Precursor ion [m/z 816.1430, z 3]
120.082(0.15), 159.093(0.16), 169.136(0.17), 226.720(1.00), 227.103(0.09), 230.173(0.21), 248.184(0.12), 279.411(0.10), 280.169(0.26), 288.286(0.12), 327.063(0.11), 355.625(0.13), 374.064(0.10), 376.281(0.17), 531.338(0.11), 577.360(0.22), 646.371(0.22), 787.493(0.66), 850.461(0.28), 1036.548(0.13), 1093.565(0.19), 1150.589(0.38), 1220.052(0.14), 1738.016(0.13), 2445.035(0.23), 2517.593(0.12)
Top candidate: [+229.1629]-STIDFGWGGPVTVLPLSNK[+229.1629]
Reliability: confident, 99%
Elemental formula: C108[13C]8H182N24[15N]2O31; Intensity explained: 50%; Cleavages seen: 9 of 18; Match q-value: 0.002; Precursor neutral mass: 2445.407 Da; Order not fixed by the main ion series: S1-I3, F5-G6, P10-L14, P15-L16, S17-N18
Marked peaks: 120.08 = Imm-F | 159.09 = Imm-W | 230.17 = tag ion | 376.28 = y(1) | 531.34 = b(3) | 577.36 = y(3) | 646.37 = b(4) | 787.49 = y(5) | 850.46 = b(6) | 1036.55 = b(7) | 1093.57 = b(8) | 1150.59 = b(9)

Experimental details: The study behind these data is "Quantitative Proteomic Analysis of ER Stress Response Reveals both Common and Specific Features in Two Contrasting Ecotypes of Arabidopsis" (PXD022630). The sample analysed here came from Arabidopsis thaliana. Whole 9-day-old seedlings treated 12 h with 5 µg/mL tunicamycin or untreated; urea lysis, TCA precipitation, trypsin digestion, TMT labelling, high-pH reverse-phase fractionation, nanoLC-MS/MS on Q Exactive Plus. Sample conditions: material: whole seedlings. Enzymatic digestion was performed using trypsin. These are HCD spectra.